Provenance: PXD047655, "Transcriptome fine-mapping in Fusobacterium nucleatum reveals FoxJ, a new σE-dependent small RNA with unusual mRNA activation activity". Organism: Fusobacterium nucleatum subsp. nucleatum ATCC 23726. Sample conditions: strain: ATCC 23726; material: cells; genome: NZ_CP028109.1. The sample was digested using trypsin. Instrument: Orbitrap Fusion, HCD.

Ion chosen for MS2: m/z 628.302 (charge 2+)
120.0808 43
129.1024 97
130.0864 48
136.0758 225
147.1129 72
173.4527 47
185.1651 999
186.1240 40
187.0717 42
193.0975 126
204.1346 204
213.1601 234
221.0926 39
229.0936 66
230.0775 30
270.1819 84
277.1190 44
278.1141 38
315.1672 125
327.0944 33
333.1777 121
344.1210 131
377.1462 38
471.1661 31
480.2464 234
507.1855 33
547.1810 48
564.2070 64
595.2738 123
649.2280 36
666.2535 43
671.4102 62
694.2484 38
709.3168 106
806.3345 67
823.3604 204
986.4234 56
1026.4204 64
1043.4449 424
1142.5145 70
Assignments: a2 at 185.1651 | y9 at 1043.4449 | b2 at 213.1601 | y4 at 480.2464 | immonium Y at 136.0758 | y7 at 823.3604 | y2 at 204.1346 | int NND at 344.1210 | int GY-28 at 193.0975 | y3-18 at 315.1672 | y5 at 595.2738 | y3 at 333.1777 | y6 at 709.3168 | y1-18 at 129.1024 | b3 at 270.1819 | y1 at 147.1129 | y10 at 1142.5145 | y7-17 at 806.3345 | int NN at 229.0936 | y9-17 at 1026.4204 | y8 at 986.4234 | y1-17 at 130.0864 | int FE at 277.1190 | immonium F at 120.0808 | int EG at 187.0717 | y2-18 at 186.1240 | int GY at 221.0926 | int NDF at 377.1462 | int YN at 278.1141 | int YNND at 507.1855 | int ND at 230.0775
What it could be:
- IVGYNNDFEGK | very strong, 99%
Mods: none; Formula: C56H82N14O19; Intensity explained: 91%; Backbone bonds with an ion: 10 of 10; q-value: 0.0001; Protein match: Polysaccharide deacetylase (HMPREF0397_1955, D5RFH0); Residues: 12-22; Species: Fusobacterium nucleatum